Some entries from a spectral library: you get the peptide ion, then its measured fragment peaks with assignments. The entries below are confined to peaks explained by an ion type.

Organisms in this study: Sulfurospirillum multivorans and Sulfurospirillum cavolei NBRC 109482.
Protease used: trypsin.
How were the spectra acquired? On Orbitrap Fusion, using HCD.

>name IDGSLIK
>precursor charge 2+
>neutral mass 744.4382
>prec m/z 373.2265
mass/charge  intensity  annotation
129.102  0.44  y1-H2O
130.086  0.28  y1-NH3
147.113  0.60  y1
173.056  0.04  internal DG
199.181  0.17  internal LI-CO
201.123  0.50  a2
227.175  0.06  internal LI
229.118  0.16  b2
242.077  0.32  internal DGS-H2O
242.186  0.08  y2-H2O
258.145  0.24  a3
260.088  0.76  internal DGS
260.197  0.59  y2
314.207  0.05  internal SLI
355.161  0.71  b4-H2O
371.229  0.04  internal GSLI
458.261  0.08  a5
460.313  0.06  y4
486.256  0.07  b5
499.324  0.04  y5-H2O
517.335  0.53  y5
614.351  0.11  y6-H2O
632.361  1.00  y6
END
Match probability: 99%

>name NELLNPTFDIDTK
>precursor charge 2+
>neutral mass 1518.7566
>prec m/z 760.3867
mass/charge  intensity  annotation
129.102  0.04  y1-H2O
147.113  0.03  y1
199.181  0.06  internal LL-CO
215.139  0.06  internal EL-CO
216.098  0.23  a2
226.082  0.12  b2-H2O
227.176  0.05  internal LL
228.134  0.04  internal LN
243.134  0.03  internal EL
244.093  0.86  b2
248.161  0.13  y2
329.182  0.10  a3
339.166  0.07  b3-H2O
340.150  0.08  b3-NH3
341.219  0.06  internal LLN
357.177  0.96  b3
363.188  0.10  y3
461.204  0.13  internal PTFD
468.738  0.04  y8^2
470.261  0.12  b4
476.272  0.11  y4
574.289  0.06  internal PTFDI
584.305  0.03  b5
591.299  0.12  y5
689.315  0.14  internal PTFDID
738.369  0.10  y6
839.416  0.08  y7
918.459  0.08  y8-H2O
936.469  1.00  y8
1032.502  0.05  y9-H2O
1033.487  0.05  y9-NH3
1050.512  0.55  y9
1145.584  0.03  y10-H2O
1163.596  0.30  y10
1276.681  0.10  y11
END
Match probability: 99%